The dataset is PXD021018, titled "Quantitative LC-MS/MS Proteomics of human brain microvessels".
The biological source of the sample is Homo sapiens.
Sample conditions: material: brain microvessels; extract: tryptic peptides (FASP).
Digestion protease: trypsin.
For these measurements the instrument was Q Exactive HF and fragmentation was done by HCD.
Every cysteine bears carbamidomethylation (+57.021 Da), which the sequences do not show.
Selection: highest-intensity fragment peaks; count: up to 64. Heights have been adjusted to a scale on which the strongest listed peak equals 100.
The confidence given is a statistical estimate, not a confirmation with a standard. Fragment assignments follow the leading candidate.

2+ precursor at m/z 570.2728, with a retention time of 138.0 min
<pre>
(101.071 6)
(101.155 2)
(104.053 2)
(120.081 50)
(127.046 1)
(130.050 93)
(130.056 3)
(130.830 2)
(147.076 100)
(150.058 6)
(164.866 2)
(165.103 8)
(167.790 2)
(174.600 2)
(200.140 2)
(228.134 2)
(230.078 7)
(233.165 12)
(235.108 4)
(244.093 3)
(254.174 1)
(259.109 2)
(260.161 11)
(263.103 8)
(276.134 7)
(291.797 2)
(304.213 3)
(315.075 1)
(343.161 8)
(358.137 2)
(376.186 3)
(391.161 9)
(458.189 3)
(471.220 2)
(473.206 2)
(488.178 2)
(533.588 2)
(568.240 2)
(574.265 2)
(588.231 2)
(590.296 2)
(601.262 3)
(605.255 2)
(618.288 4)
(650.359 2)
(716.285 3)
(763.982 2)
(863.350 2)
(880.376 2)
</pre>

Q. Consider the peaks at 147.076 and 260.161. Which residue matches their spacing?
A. The observed gap, 113.085, agrees with the residue mass of leucine or isoleucine (L/I), 113.084.

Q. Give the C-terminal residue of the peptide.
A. The residue is glutamine (Q).

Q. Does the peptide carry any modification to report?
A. The answer is no.

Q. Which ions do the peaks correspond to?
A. y1 at 147.076; y2 at 260.161; b2 at 276.134; b3 at 391.161; b5 at 618.288; b7 at 880.376; y1-NH3 at 130.050; b2-NH3 at 259.109; b4-NH3 at 488.178; b5-NH3 at 601.262; b6-NH3 at 716.285; b7-NH3 at 863.350; a5 at 590.296; internal NL-CO at 200.140; internal NL at 228.134; internal DN at 230.078; internal DF-CO at 235.108; internal QD at 244.093; internal DF at 263.103; internal DNL at 343.161; internal QDN at 358.137; internal LDF at 376.186; internal DNLD at 458.189; internal QDNL at 471.220; immonium Q at 101.071; immonium F at 120.081

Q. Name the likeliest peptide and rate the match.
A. FQDNLDFIQ, 0.98